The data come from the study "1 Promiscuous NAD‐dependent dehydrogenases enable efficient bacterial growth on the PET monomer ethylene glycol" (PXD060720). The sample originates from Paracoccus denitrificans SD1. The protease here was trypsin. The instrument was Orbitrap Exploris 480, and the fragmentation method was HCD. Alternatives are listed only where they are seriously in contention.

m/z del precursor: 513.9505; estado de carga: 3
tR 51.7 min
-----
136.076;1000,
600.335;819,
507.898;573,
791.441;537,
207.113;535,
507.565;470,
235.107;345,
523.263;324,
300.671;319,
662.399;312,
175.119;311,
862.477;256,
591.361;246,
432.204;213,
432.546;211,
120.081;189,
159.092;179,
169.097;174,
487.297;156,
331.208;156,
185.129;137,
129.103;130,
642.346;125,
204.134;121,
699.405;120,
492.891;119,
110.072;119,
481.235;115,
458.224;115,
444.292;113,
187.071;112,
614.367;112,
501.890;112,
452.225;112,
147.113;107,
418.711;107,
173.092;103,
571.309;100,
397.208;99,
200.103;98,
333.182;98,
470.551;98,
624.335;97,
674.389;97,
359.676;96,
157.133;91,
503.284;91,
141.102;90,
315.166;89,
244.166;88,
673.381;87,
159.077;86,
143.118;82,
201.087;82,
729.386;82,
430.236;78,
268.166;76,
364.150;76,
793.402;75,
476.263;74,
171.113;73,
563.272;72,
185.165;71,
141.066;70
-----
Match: ADTAVLAAQVPAVEGK (confidence 0.99)
Mods: none; Elemental formula: C67H114N18O23; Theoretical neutral mass: 1538.8304 Da; Error: -0.5 ppm; Bond coverage: 9 of 15; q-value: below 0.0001; Neutral mass: 1538.830 Da; Order not fixed by the main ion series: A1-D2, T3-V5, A8-Q9, A12-E14
Marked peaks:
| m/z | ion |
|---|---|
| 129.103 | y1-H2O |
| 147.113 | y1 |
| 159.077 | a2 |
| 187.071 | b2 |
| 204.134 | y2 |
| 268.166 | int(VPA) |
| 300.671 | y6++ |
| 315.166 | y3-H2O |
| 397.208 | int(PAVE) |
| 458.224 | b5 |
| 476.263 | y10-H2O++ |
| 503.284 | y5 |
| 571.309 | b6 |
| 600.335 | y6 |
| 624.335 | b7-H2O |
| 642.346 | b7 |
| 699.405 | y7 |